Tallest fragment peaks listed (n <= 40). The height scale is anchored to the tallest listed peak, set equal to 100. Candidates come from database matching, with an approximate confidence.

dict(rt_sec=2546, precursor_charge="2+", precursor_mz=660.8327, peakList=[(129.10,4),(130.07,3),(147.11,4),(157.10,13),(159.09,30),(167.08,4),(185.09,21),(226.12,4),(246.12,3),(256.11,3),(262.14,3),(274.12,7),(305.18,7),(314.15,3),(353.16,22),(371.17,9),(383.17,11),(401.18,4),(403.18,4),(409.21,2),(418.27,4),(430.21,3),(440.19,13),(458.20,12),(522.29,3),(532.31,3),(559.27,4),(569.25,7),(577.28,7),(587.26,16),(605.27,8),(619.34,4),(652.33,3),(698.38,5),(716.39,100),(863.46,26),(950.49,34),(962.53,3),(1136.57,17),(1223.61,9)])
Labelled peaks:
mz,ion
147.11,y1
305.18,y3
418.27,y4
532.31,y5
619.34,y6
716.39,y7
863.46,y8
950.49,y9
1136.57,y10
1223.61,y11
185.09,b2
371.17,b3
458.20,b4
605.27,b5
129.10,y1-18
698.38,y7-18
167.08,b2-18
353.16,b3-18
440.19,b4-18
587.26,b5-18
157.10,a2
430.21,a4
577.28,a5
246.12,internal SW-28
256.11,internal SW-18
274.12,internal SW
159.09,immonium W
Proposed sequence: PSWSFPSNLGTK (prob. 0.99)
Chemical formula: C61H89N15O18 | Monoisotopic mass: 1319.6510 Da | Precursor error: -0.1 ppm | Intensity explained: 88% | Cleavages seen: 10 of 11 | Source protein: Diphthine methyltransferase (DPH7, Q9BTV6) | Position in protein: 352-363 | Protein's organism: Homo sapiens

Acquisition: This one is from Homo sapiens. The fragmentation method was HCD.